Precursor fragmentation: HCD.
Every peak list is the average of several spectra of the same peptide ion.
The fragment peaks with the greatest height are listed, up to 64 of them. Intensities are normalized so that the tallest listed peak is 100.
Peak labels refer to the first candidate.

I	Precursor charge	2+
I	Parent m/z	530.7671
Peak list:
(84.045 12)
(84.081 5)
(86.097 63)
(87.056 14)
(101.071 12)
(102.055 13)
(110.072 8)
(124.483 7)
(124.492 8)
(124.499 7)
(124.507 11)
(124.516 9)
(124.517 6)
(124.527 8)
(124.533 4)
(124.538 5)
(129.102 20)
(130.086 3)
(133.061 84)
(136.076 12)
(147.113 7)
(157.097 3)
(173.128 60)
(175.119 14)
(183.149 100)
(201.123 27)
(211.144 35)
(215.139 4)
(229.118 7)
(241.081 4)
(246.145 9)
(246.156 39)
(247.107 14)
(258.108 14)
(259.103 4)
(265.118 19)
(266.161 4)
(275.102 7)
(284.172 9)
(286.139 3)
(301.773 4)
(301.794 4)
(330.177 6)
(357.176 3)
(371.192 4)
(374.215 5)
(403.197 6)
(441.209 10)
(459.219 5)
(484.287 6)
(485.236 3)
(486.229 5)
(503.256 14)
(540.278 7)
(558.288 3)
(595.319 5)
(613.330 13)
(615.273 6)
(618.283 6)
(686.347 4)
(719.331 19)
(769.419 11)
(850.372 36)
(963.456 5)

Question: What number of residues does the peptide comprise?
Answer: 11 residues long.

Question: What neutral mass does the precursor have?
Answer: Multiplying (m/z − 1.00728) by 2 gives a neutral mass of 1059.520 Da.

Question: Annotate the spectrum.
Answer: 133.061 -> y1 +N | 246.145 -> y2 +L | 201.123 -> b2 +TV | 459.219 -> b6 | 558.288 -> b7 +V | 686.347 -> b8 +Q | 229.118 -> y2-NH3 | 357.176 -> y3-H2O | 485.236 -> y4-H2O | 441.209 -> b6-H2O | 540.278 -> b7-H2O | 173.128 -> a2 | 259.103 -> int(SGGG) | 371.192 -> int(QEL) | 84.045 -> immonium E-H2O | 86.097 -> immonium L/I | 87.056 -> immonium N | 101.071 -> immonium Q | 102.055 -> immonium E

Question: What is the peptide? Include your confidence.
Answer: TVSGGGVQELN (confidence 99%)

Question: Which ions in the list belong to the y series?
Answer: y1 and y2.

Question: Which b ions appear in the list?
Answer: b2, b6, b7 and b8.